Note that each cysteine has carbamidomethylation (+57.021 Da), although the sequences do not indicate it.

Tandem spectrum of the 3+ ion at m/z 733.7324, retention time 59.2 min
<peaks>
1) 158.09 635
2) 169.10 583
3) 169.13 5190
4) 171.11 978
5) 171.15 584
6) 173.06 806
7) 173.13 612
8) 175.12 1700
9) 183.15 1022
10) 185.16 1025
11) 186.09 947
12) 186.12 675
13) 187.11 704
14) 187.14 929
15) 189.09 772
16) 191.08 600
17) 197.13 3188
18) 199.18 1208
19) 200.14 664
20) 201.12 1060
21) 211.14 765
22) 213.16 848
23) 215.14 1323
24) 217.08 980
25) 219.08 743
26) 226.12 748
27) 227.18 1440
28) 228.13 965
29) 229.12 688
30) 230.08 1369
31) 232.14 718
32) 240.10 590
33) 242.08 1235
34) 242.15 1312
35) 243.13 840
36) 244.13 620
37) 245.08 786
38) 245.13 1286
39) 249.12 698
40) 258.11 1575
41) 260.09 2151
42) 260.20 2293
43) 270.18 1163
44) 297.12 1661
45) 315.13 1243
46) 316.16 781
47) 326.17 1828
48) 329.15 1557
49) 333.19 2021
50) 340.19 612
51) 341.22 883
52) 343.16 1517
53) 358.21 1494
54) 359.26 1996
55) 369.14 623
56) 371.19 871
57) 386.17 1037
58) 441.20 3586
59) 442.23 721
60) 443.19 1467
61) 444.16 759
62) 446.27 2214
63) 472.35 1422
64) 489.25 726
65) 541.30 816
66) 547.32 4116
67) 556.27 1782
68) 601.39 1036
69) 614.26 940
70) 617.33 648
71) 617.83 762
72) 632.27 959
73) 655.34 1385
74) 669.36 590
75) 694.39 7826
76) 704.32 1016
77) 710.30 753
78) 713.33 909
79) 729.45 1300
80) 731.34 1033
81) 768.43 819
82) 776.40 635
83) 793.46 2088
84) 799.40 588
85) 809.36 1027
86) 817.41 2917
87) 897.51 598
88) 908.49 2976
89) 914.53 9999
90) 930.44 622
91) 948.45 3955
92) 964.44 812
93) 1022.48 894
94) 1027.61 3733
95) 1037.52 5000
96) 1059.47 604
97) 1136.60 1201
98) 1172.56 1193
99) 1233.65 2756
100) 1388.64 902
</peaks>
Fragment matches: 173.06 b(2); 242.08 b(3)-H2O; 242.15 internal-AGL; 260.09 b(3); 260.20 y(2); 270.18 internal-GLV; 329.15 internal-VDN; 341.22 internal-NLI; 343.16 internal-DNL; 359.26 y(3); 371.19 internal-QEI; 386.17 internal-QQE; 443.19 internal-GQQE; 444.16 b(5)-H2O; 472.35 y(4); 601.39 y(5); 614.26 b(7)-H2O; 632.27 b(7); 713.33 b(8)-H2O; 729.45 y(6); 731.34 b(8); 897.51 y(8)-NH3; 914.53 y(8); 1027.61 y(9); 1059.47 b(11); 1172.56 b(12)
Likeliest peptide: GDSMAGLVVDNLIGQQEIVIK (confidence 99%)
Modifications: none
Molecular formula: C95H163N25O32S
Calculated mass: 2198.1617 Da
Bond coverage: 12 of 20
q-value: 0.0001

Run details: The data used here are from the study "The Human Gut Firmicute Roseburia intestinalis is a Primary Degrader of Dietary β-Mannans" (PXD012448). The material is from Roseburia intestinalis L1-82. Recorded for this sample: strain: L1-82; genome: PRJNA30005; medium: YCFA with 0.5% glucose; time: mid-exponential phase. Peptides were generated by digestion with trypsin. MS2 spectra: HCD, acquired on Q Exactive.